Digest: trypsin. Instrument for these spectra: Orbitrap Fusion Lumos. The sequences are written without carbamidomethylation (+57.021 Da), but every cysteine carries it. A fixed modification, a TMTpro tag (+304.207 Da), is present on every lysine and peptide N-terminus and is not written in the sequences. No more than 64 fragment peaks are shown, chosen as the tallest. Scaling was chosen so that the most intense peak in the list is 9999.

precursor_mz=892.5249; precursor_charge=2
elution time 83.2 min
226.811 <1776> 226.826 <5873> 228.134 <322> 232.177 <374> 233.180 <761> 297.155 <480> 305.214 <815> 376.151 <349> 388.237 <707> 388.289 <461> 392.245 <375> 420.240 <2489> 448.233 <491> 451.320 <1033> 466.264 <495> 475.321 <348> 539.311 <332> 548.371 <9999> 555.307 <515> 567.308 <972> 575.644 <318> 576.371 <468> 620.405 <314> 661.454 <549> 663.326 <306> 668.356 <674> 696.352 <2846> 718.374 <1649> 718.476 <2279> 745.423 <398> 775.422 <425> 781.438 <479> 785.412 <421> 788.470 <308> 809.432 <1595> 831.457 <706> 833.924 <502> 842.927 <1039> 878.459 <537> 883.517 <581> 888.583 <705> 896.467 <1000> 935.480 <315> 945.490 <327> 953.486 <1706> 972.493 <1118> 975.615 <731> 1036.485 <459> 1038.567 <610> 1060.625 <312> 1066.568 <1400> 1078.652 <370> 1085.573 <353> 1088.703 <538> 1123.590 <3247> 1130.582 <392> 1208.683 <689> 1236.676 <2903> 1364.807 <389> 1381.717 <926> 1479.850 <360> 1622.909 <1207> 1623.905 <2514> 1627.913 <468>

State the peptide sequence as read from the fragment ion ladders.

The precursor ion at m/z 892.5249 carries charge 2+, so its neutral mass is 1783.035 Da.

y ions: C-terminus first, starting mass water plus a proton (19.018):
y1 451.320: +432.302 = K(+304.21)
y2 548.371: +97.051 = P
y3 661.454: +113.083 = L/I
y4 718.476: +57.022 = G
y6 888.583: +170.107 = a gap that could be A + V, or G + L/I
y7 975.615: +87.032 = S
y8 1088.703: +113.088 = L/I
y10 1364.807: +276.104 = a gap that could be E + F
Last y -> MH+ (whole peptide): 419.24 = D with the terminal +304.21

b series, read from the N-terminus, beginning at a proton (1.007):
b1 420.240: +419.233 = D with the terminal +304.21
b2 567.308: +147.068 = F
b3 696.352: +129.044 = E
b4 809.432: +113.080 = L/I
b5 896.467: +87.035 = S
b6 953.486: +57.019 = G
b7 1066.568: +113.082 = L/I
b8 1123.590: +57.022 = G
b9 1236.676: +113.086 = L/I
From the last b ion to the whole peptide (MH+, less water): 529.36 = a gap that could be K(+304.21) + P

The peptide comes out as DFELSGIGLPK, calculated mass 1783.038 Da. The mass differences alone cannot distinguish L from I.

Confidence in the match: 99%
Peak annotations:
y(2): 548.371
b(8): 1123.590
b(9): 1236.676
b(3): 696.352
b(1): 420.240
y(4): 718.476
b(6): 953.486
b(4): 809.432
b(7): 1066.568
y(1): 451.320
b(5): 896.467
b(2): 567.308
whole tag: 305.214
y(7): 975.615
y(6): 888.583
a(9): 1208.683
a(3): 668.356
p-H2O 2+: 883.517
y(3): 661.454
y(8): 1088.703
b(5)-H2O: 878.459
a(4): 781.438
y(10): 1364.807
a(1): 392.245
a(2): 539.311
int(GIG): 228.134
b(6)-H2O: 935.480